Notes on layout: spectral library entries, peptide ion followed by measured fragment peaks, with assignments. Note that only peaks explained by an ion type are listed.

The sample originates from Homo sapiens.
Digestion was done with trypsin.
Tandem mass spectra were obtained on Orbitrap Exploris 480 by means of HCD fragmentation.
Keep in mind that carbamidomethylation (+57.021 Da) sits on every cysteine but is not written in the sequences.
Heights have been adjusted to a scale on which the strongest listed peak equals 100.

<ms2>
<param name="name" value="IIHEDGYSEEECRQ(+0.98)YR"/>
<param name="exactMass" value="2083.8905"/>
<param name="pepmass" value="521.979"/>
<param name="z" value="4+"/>
<masses>136.076 175.119 199.180 321.157 364.235 392.183 456.703 512.220 585.745 620.252 629.262 657.943 665.325 739.303 796.818 828.390 852.331 861.339</masses>
<heights>63 20 6 5 5 12 7 9 52 15 100 10 19 8 7 9 6 5</heights>
<annotation>"imm. Y" "y1" "a2" "y2-NH3" "b3" "y5++" "y6++" "y7-H2O++" "y8++" "y14+++" "y9++" "y15+++" "b6" "y11++" "y12++" "b7" "y13-H2O++" "y13++"</annotation>
</ms2>
Probability: 0.98